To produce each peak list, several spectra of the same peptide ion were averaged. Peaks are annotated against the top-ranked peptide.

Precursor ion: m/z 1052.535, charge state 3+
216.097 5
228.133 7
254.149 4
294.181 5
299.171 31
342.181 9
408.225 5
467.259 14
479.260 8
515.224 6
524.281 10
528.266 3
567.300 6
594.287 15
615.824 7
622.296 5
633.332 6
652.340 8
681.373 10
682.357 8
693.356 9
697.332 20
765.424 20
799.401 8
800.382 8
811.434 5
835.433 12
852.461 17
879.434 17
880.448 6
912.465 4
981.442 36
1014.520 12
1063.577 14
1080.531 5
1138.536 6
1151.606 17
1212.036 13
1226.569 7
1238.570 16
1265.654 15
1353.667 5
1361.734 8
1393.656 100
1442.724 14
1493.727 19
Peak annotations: 294.181 is y2; 408.225 is y3; 479.260 is y4; 594.287 is y5; 693.356 is y6; 879.434 is y7; 299.171 is b3; 524.281 is b6; 652.340 is b7; 765.424 is b8; 852.461 is b9; 1151.606 is b12; 1361.734 is b14; 835.433 is b9-17; 342.181 is PLM internal; 467.259 is PGAQI internal; 880.448 is y7 M+1
Best candidate: AVQPGAQISPTTPLMAVVPATN[Deamidated]MWVDANFK
Confidence: 99%
Monoisotopic mass: 3154.5831 Da
Explained intensity: 36%
Cleavages seen: 13 of 29
Protein: Multidrug export protein EmrA (emrA, P27303)
Species: Escherichia coli

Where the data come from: Sample species: Escherichia coli. Note that fragmentation was by HCD.